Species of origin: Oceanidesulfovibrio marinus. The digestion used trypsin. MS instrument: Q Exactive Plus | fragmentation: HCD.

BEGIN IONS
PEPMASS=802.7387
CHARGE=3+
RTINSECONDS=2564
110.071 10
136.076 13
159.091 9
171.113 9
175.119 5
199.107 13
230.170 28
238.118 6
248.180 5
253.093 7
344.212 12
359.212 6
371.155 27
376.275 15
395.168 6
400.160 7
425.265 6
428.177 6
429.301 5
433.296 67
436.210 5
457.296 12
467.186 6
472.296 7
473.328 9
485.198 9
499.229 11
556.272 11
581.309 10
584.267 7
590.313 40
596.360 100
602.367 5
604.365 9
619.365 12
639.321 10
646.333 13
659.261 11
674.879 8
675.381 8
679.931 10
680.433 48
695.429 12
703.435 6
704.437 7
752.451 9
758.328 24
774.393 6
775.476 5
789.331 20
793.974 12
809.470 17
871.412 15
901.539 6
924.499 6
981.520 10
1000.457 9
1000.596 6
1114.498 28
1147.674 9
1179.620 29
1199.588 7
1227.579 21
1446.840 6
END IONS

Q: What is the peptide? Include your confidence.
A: HDFVC[Carbamidomethyl]VIEGGLPTGDGGVYGK[TMT6plex] [high]

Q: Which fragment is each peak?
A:
y1: 376.275
y2: 433.296
y3: 596.360
y4: 695.429
y5: 752.451
y6: 809.470
y7: 924.499
y8: 981.520
y10: 1179.620
y10^2: 590.313
b2: 253.093
b3: 400.160
b4: 499.229
b5: 659.261
b6: 758.328
b7: 871.412
b7^2: 436.210
b8: 1000.457
b10: 1114.498
b11: 1227.579
y10-H2O^2: 581.309
a11: 1199.588
int. GL: 171.113
int. PT: 199.107
int. PTGD: 371.155
int. PTGDG: 428.177
int. PTGDGG: 485.198
immonium H: 110.071
immonium Y: 136.076
whole tag: 230.170

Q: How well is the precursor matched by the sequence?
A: Calculation gives m/z 802.7369, hence an error of +2.3 ppm.

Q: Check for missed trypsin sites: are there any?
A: It has none.